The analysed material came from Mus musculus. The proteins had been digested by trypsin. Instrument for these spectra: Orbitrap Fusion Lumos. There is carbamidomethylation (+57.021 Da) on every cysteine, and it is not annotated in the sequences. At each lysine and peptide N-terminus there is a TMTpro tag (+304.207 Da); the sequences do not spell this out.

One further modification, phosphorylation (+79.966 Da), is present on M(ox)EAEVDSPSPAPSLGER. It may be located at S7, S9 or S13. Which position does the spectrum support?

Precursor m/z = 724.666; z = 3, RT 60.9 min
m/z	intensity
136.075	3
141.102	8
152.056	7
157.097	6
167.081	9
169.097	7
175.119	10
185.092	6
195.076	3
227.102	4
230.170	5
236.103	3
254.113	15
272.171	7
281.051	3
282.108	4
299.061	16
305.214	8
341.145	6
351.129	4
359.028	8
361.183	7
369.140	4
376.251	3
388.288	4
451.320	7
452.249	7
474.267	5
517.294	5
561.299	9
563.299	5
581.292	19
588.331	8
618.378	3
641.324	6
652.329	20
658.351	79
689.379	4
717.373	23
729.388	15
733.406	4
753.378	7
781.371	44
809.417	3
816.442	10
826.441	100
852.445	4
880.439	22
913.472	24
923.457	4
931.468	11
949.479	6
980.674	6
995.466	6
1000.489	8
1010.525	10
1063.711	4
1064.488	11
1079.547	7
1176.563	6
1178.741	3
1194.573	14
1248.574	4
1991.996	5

The modification sits at S7, so the peptide is M(ox)EAEVDS(ph)PSPAPSLGER. Compatible with y9 at 913.472 and y10 at 1010.525: S7. Not compatible: S9. Placement on S7 fits y6 at 658.351, y8 at 826.441 and y9 at 913.472; placement on S13 does not.

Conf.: 0.99
Labelled peaks: int PA-28 (141.102); int PS-28 (157.097); int PS-18 (167.081); int PA (169.097); y1 (175.119); int PS (185.092); whole tag (305.214); y3 (361.183); b1 (452.249); y4 (474.267); b2-64 (517.294); y5 (561.299); b2 (581.292); b3-64 (588.331); y6-17 (641.324); b3 (652.329); y6 (658.351); b4-64 (717.373); y7 (729.388); a4 (753.378); b4 (781.371); y8-17 (809.417); b5-64 (816.442); y8 (826.441); a5 (852.445); b5 (880.439); y9 (913.472); b6-64 (931.468); b6 (995.466); y10 (1010.525); b7-98 (1064.488); y11-98 (1079.547); y12-98 (1194.573); b9-98 (1248.574)